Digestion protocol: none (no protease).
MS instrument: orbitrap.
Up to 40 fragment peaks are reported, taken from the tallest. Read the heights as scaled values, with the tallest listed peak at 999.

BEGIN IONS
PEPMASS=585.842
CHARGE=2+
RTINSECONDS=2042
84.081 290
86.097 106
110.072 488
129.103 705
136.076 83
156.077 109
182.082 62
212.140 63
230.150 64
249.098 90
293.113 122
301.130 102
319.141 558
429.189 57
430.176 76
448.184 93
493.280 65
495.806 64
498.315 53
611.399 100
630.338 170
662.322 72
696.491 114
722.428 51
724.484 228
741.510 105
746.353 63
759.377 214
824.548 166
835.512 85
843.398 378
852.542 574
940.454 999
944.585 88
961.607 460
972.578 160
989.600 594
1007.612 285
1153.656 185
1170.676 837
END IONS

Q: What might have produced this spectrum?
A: RVNKLLQHY
Assignment confidence: 0.99

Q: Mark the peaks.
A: 182.082: y1 +Y | 319.141: y2 +H | 498.315: b4 | 611.399: b5 +L | 724.484: b6 +L | 852.542: b7 +Q | 989.600: b8 +H | 301.130: y2-H2O | 429.189: y3-H2O | 430.176: y3-NH3 | 835.512: b7-NH3 | 972.578: b8-NH3 | 696.491: a6 | 824.548: a7 | 961.607: a8 | 1170.676: prec | 84.081: imm. K-NH3 | 86.097: imm. L/I | 110.072: imm. H | 136.076: imm. Y

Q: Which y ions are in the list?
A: y1 and y2.

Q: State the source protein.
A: POC1 centriolar protein homolog B (POC1B, Q8TC44), residues 216 to 224.

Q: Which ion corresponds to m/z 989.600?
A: What appears at m/z 989.600 is b8, namely the first 8 residues (RVNKLLQH), charge 1+.

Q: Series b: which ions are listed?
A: b4, b5, b6, b7 and b8.